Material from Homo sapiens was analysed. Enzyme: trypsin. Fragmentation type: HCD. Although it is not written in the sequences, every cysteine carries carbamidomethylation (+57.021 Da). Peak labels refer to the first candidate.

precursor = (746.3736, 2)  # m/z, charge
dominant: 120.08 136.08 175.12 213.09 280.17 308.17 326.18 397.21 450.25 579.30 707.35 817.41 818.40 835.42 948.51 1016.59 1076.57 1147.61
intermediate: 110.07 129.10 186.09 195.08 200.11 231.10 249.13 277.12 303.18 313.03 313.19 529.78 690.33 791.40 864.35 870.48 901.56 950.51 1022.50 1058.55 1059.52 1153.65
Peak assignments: 175.12 (y1 +R) | 303.18 (y2 +Q) | 450.25 (y3 +F) | 579.30 (y4 +E) | 707.35 (y5 +Q) | 835.42 (y6 +Q) | 948.51 (y7 +L) | 1076.57 (y8 +Q) | 1147.61 (y9 +A) | 231.10 (b2 +ET) | 690.33 (y5-NH3) | 817.41 (y6-H2O) | 818.40 (y6-NH3) | 1058.55 (y8-H2O) | 529.78 (y8-H2O++) | 213.09 (b2-H2O) | 326.18 (b3-H2O) | 397.21 (b4-H2O) | 200.11 (int. AQ) | 249.13 (int. EF-CO) | 277.12 (int. EF) | 313.19 (int. LAQ) | 120.08 (Imm-F)
Peptide call: ETLAQLQQEFQR selected as M+1 - 90%
Molecular formula: C64H103N19O22
Calculated monoisotopic mass: 1489.7525 Da
Observed mass: 1490.733 Da (M+1 peak)
Order not fixed by the main ion series: E1-T2